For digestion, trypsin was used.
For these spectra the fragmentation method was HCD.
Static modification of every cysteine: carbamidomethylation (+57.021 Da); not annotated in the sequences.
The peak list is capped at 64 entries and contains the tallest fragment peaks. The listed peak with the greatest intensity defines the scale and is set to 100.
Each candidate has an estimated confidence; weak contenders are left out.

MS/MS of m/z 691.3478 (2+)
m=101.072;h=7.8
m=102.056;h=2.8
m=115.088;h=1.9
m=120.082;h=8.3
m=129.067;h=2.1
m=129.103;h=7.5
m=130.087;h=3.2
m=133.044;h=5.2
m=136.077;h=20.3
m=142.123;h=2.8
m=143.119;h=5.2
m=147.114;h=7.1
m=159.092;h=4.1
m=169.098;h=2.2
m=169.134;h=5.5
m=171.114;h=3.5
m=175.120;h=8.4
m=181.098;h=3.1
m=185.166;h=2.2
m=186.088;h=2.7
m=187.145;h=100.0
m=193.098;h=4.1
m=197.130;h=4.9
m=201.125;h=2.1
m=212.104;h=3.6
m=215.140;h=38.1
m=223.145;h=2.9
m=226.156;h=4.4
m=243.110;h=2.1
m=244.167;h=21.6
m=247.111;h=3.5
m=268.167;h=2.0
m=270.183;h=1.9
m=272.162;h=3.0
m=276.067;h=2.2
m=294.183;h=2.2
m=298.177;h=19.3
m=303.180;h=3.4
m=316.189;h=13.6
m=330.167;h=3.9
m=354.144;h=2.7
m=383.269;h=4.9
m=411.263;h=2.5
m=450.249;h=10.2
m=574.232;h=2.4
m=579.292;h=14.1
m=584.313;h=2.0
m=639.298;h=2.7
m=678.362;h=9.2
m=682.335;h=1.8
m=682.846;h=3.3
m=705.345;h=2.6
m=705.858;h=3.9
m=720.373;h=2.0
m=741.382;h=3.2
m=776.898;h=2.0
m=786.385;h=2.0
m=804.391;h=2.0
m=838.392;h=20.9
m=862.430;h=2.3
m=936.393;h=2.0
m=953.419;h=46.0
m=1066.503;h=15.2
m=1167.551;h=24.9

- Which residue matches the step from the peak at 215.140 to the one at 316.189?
  The step is 101.049; threonine (T) has residue mass 101.048 and matches it.

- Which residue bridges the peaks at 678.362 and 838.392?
  Gap 160.030: cysteine (C) with carbamidomethylation, residue mass 160.031.

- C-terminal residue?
  Arginine, R.

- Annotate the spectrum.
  {"101.072": "imm(Q)", "120.082": "imm(F)", "133.044": "imm(C(cam))", "175.120": "y1+", "187.145": "a2+", "197.130": "b2-H2O+", "215.140": "b2+", "276.067": "internal-DC", "298.177": "b3-H2O+", "303.180": "y2+", "316.189": "b3+", "330.167": "internal-TID", "411.263": "b4-H2O+", "450.249": "y3+", "579.292": "y4+", "678.362": "y5+", "682.335": "parent-H2O++", "838.392": "y6+", "936.393": "y7-NH3+", "953.419": "y7+", "1066.503": "y8+", "1167.551": "y9+"}

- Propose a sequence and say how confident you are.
  * TLTIDCVQ(+0.98)FQR (99%)